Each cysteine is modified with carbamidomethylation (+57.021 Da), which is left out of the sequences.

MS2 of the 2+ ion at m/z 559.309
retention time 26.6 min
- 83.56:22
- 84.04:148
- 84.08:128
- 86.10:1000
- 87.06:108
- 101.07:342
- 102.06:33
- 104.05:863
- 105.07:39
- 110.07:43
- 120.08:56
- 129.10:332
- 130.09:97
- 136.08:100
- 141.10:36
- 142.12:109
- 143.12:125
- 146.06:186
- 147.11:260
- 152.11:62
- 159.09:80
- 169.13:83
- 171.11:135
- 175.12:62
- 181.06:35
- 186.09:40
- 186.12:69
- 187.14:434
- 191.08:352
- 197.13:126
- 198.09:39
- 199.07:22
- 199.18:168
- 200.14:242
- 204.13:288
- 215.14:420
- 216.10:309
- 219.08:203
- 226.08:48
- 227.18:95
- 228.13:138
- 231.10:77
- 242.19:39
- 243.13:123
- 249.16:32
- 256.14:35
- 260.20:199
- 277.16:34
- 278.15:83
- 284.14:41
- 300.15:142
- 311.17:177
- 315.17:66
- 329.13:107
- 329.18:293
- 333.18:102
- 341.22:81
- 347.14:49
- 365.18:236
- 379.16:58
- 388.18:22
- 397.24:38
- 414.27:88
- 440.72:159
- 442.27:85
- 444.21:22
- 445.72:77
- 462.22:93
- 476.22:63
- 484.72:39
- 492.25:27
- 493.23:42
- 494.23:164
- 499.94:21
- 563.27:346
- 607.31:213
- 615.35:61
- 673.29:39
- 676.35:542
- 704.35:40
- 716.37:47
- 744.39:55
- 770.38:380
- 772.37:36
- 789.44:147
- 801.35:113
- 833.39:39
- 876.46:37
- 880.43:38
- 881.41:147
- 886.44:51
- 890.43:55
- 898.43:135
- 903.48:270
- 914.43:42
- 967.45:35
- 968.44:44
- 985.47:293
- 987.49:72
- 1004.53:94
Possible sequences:
1) LTNIITEEGK, 99%
Modified residues: none | Elemental formula: C48H84N12O18 | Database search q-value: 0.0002 | Protein: non-specific serine/threonine protein kinase (PSYICH_LOCUS4557, A0A9P0CR31) | Protein positions: 755-764 | Species: Psylliodes chrysocephalus | Order taken from the database: none
Ion assignments: {"86.10": "Imm-L/I", "676.35": "y6+", "187.14": "a2+", "215.14": "b2+", "563.27": "y5+", "129.10": "y1-H2O+", "329.18": "b3+", "204.13": "y2+", "903.48": "y8+", "147.11": "y1+", "311.17": "b3-H2O+", "84.04": "Imm-E-H2O", "789.44": "y7+", "84.08": "Imm-K-NH3", "197.13": "b2-H2O+", "87.06": "Imm-N", "333.18": "y3+", "130.09": "y1-NH3+", "1004.53": "y9+", "462.22": "y4+", "414.27": "a4+", "442.27": "b4+", "341.22": "int. NII", "186.12": "y2-H2O+", "315.17": "y3-H2O+", "102.06": "Imm-E", "444.21": "y4-H2O+"}

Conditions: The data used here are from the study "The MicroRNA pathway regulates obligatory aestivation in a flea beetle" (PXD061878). The sample was obtained from Psylliodes chrysocephalus. The sample: material: whole body, adult females (pool of 4). Digested with trypsin. Instrument used: Q Exactive. Fragmentation used: HCD.